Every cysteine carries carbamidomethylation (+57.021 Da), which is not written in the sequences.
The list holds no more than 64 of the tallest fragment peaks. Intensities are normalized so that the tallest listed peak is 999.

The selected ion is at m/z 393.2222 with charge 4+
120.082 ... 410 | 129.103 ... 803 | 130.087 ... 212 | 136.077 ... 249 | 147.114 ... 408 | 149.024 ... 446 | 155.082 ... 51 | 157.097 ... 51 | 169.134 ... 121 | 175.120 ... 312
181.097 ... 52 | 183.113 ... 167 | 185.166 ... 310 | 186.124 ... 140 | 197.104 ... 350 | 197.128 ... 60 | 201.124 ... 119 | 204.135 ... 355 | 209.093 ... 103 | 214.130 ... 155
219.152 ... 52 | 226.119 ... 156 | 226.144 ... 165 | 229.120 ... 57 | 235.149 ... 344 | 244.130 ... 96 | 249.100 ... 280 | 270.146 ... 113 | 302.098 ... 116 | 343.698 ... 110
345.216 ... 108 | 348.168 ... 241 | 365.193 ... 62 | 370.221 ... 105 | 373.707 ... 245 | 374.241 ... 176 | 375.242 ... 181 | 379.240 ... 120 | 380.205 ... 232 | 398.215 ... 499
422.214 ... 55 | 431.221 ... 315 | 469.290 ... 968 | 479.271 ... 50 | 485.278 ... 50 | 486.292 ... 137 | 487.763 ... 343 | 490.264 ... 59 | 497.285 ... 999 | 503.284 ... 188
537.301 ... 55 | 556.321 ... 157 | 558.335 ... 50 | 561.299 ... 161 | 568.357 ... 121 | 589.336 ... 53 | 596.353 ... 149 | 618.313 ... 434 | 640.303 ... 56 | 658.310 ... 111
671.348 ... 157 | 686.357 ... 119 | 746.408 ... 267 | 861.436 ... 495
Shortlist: {"GRPSVVIDKDEGLGK": "99%"}
Mass error: +4.8 ppm
Share of listed intensity explained: 62%
Bonds covered: 11 of 14
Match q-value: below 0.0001
Order taken from the database: G1-R2, P3-S4, G12-L13
What each peak is: y1-H2O = 129.103, y1-NH3 = 130.087, y1 = 147.114, y2-H2O = 186.124, b2-NH3 = 197.104, int(ID-CO) = 201.124, y2 = 204.135, b2 = 214.130, int(ID) = 229.120, int(DK) = 244.130, int(DEG) = 302.098, y7-NH3++ = 365.193, a4 = 370.221, y7++ = 373.707, y4 = 374.241, b4-H2O = 380.205, b4 = 398.215, y8-H2O++ = 422.214, y8++ = 431.221, a5 = 469.290, b5-H2O = 479.271, y5-H2O = 485.278, y9++ = 487.763, b5 = 497.285, y5 = 503.284, y10++ = 537.301, a6 = 568.357, b6 = 596.353, y6 = 618.313, y7 = 746.408, y8 = 861.436

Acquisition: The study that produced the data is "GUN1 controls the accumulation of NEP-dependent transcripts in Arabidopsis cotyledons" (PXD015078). The sample was taken from Arabidopsis thaliana. Sample details: strain: Col-0; genotype: wild type; material: seedlings (cotyledons); treatment: lincomycin; time: 6 days after sowing; extract: soluble protein fraction. Peptides were generated by digestion with trypsin. The data come from Q Exactive.